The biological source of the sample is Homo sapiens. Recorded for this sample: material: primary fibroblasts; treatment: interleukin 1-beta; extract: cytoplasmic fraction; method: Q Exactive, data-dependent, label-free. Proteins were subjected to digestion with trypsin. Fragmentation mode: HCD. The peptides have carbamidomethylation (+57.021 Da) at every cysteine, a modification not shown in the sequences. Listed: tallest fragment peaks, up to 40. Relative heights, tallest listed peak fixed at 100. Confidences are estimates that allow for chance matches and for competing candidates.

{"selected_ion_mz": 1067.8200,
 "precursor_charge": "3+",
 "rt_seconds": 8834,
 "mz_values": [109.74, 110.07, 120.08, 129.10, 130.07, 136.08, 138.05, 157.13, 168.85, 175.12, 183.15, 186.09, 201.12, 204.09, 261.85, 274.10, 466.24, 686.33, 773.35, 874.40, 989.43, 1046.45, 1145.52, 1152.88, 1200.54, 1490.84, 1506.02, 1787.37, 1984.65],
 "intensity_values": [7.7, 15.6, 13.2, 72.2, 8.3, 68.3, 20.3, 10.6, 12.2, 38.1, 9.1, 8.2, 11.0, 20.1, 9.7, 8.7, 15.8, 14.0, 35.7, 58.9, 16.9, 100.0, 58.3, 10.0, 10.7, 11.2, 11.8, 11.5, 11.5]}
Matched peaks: {"136.08": "immonium Y", "157.13": "a2", "175.12": "y1", "201.12": "internal SL", "274.10": "internal GDT", "466.24": "y3", "686.33": "y5", "773.35": "y6", "874.40": "y7", "989.43": "y8", "1046.45": "y9", "1145.52": "y10"}
Putative peptide: AIKQVYEEEYGSSLEDDVVGDTSGYYQR at M+1 [tentative, 45%] / AIKQ(+0.98)VYEEEYGSSLEDDVVGDTSGYYQR [tentative, 45%]
Observed mass: 3200.438 Da (M+1 peak)